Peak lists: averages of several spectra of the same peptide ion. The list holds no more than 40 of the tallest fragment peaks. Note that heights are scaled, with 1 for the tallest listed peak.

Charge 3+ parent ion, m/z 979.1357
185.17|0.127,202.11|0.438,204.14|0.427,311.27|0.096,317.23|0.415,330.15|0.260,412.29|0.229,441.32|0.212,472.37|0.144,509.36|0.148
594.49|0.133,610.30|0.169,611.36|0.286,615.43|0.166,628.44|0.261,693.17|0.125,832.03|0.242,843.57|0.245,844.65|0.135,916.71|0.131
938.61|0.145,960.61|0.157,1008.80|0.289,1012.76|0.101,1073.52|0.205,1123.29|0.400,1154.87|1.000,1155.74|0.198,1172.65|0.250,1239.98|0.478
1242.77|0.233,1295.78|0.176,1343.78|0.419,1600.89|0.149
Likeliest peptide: NSGAQAVVEGIGDHGC[Carbamidomethyl]EYM[Oxidation]TGGTVVILGK (prob. 90%)
Modified residues: carbamidomethylation on C16 and oxidation on M19
Labelled peaks: y2+ 204.14; y3+ 317.23; y6+ 628.44; y9+ 843.57; y15+ 1600.89; y24++ 1239.98; b2+ 202.11; b4+ 330.15; y4-H2O+ 412.29; y11-H2O+ 1073.52; b2-NH3+ 185.17; b7-H2O+ 610.30; b7-NH3+ or y6-NH3+ 611.36; y22++ or b23++ 1154.87; y9+ isotope 844.65

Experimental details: The biological material was derived from Zea mays. The data were collected using HCD fragmentation. Low-resolution MS/MS; allow 0.5 m/z on fragment masses.